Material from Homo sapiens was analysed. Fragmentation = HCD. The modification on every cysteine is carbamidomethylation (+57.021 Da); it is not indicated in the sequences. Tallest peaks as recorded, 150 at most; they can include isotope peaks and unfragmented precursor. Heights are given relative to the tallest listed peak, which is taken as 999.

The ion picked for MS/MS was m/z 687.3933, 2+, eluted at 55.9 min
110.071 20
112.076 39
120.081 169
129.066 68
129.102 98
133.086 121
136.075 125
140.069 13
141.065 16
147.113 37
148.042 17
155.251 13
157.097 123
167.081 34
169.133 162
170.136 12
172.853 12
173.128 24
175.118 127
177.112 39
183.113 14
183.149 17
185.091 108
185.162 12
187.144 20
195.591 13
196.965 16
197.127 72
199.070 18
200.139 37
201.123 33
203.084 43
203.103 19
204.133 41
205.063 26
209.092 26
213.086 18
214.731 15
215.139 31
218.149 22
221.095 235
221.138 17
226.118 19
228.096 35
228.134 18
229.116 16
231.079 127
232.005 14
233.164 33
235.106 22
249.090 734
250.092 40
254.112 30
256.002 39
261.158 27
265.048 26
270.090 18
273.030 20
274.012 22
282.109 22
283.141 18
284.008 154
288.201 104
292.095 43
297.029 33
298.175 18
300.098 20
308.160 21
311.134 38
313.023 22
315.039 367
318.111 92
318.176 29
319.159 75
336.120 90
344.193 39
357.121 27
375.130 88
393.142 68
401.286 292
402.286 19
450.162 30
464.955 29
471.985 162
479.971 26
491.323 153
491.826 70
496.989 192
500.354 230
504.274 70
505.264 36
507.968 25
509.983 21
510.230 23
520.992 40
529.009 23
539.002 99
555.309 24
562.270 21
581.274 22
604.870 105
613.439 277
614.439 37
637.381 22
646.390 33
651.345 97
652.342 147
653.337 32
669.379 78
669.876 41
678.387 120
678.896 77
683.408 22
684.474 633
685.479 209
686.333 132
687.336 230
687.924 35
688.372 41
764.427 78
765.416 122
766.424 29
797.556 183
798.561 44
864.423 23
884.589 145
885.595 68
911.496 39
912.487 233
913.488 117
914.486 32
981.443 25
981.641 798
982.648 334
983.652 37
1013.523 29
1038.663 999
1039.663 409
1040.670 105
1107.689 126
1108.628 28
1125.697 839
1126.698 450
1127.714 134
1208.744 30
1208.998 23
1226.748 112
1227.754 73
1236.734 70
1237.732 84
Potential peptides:
- M(ox)TSGPSLALVLLR	0.99
Mods: oxidation on M1; Chemical formula: C60H108N16O18S; Monoisotopic mass: 1372.7748 Da; Mass error: -2.0 ppm; Share of listed intensity explained: 60%; From protein: Thioredoxin domain-containing protein 3 (NME8, Q8N427); Organism: Homo sapiens; Observed mass: 1372.772 Da; Stretches of unproven order: none
Ions assigned: [(173.13, "internal SL-CO"), (175.12, "y1"), (183.11, "internal SL-H2O"), (185.09, "b2-CH4SO"), (201.12, "internal SL"), (221.10, "a2"), (231.08, "b2-H2O"), (249.09, "b2"), (250.09, "b2 isotope"), (288.20, "y2"), (298.18, "internal PSL"), (318.11, "b3-H2O"), (336.12, "b3"), (375.13, "b4-H2O"), (393.14, "b4"), (401.29, "y3"), (491.32, "y9²⁺"), (491.83, "y9²⁺ isotope"), (500.35, "y4"), (604.87, "y12-H2O²⁺"), (613.44, "y5"), (614.44, "y5 isotope"), (678.39, "parent-H2O²⁺"), (684.47, "y6"), (685.48, "y6 isotope"), (797.56, "y7"), (798.56, "y7 isotope"), (884.59, "y8"), (885.60, "y8 isotope"), (981.64, "y9"), (982.65, "y9 isotope"), (983.65, "y9 2nd isotope"), (1038.66, "y10"), (1039.66, "y10 isotope"), (1040.67, "y10 2nd isotope"), (1107.69, "y11-H2O"), (1125.70, "y11"), (1126.70, "y11 isotope"), (1226.75, "y12"), (1227.75, "y12 isotope")]